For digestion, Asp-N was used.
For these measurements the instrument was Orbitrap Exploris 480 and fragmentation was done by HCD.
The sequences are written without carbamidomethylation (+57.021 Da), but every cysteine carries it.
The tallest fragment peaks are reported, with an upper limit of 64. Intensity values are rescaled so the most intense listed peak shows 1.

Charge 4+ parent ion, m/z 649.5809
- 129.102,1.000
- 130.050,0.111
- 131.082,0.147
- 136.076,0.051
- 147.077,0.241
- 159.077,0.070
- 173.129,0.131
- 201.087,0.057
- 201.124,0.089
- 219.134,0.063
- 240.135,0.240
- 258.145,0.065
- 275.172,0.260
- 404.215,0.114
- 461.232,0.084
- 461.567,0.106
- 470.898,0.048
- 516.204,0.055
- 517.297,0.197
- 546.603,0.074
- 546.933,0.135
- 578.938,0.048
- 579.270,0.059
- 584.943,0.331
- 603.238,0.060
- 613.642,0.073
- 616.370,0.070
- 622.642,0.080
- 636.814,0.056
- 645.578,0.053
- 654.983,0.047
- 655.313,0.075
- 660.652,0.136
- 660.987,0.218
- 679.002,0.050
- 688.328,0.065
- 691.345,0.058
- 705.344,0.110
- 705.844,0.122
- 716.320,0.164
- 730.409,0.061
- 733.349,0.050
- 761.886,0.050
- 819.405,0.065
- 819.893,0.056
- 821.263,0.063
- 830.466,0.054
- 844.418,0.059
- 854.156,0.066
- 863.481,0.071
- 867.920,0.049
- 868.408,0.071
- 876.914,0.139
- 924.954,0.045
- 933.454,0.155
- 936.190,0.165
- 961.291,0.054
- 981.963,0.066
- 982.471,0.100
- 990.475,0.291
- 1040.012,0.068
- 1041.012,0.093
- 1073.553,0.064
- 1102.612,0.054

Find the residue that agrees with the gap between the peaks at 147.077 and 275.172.
A difference of 128.095 is observed; it matches lysine (K), residue mass 128.095.

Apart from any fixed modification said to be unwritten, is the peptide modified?
No, nothing to report.

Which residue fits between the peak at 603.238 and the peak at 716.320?
The distance between the peaks is 113.082, which fits the residue mass of leucine or isoleucine (L/I), 113.084.

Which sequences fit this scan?
DERDSLKSLNNHLDDLNVLEKQ, 99%

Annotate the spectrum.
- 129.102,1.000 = ?
- 130.050,0.111 = y1-NH3
- 131.082,0.147 = ?
- 136.076,0.051 = ?
- 147.077,0.241 = y1
- 159.077,0.070 = ?
- 173.129,0.131 = int(SL-CO)
- 201.087,0.057 = ?
- 201.124,0.089 = int(SL)
- 219.134,0.063 = ?
- 240.135,0.240 = ?
- 258.145,0.065 = y2-NH3
- 275.172,0.260 = y2
- 404.215,0.114 = y3
- 461.232,0.084 = ?
- 461.567,0.106 = ?
- 470.898,0.048 = ?
- 516.204,0.055 = b4
- 517.297,0.197 = y4
- 546.603,0.074 = b14(3+)
- 546.933,0.135 = b14(3+) 13C
- 578.938,0.048 = ?
- 579.270,0.059 = ?
- 584.943,0.331 = b15(3+)
- 603.238,0.060 = b5
- 613.642,0.073 = ?
- 616.370,0.070 = y5
- 622.642,0.080 = b16(3+)
- 636.814,0.056 = b11(2+)
- 645.578,0.053 = ?
- 654.983,0.047 = ?
- 655.313,0.075 = ?
- 660.652,0.136 = b17(3+)
- 660.987,0.218 = b17(3+) 13C
- 679.002,0.050 = ?
- 688.328,0.065 = a6
- 691.345,0.058 = ?
- 705.344,0.110 = b12(2+)
- 705.844,0.122 = b12(2+) 13C
- 716.320,0.164 = b6
- 730.409,0.061 = y6
- 733.349,0.050 = ?
- 761.886,0.050 = b13(2+)
- 819.405,0.065 = b14(2+)
- 819.893,0.056 = ?
- 821.263,0.063 = ?
- 830.466,0.054 = ?
- 844.418,0.059 = b7
- 854.156,0.066 = ?
- 863.481,0.071 = ?
- 867.920,0.049 = ?
- 868.408,0.071 = b15-NH3(2+)
- 876.914,0.139 = b15(2+)
- 924.954,0.045 = ?
- 933.454,0.155 = b16(2+)
- 936.190,0.165 = ?
- 961.291,0.054 = ?
- 981.963,0.066 = b17-NH3(2+)
- 982.471,0.100 = b17-NH3(2+) 13C
- 990.475,0.291 = b17(2+)
- 1040.012,0.068 = b18(2+)
- 1041.012,0.093 = ?
- 1073.553,0.064 = y9
- 1102.612,0.054 = ?

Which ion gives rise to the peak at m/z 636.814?
The peak at m/z 636.814 is b11(2+): the first 11 residues (DERDSLKSLNN), charge 2+.

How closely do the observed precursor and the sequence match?
We calculate m/z 649.5807, so the error is +0.3 ppm.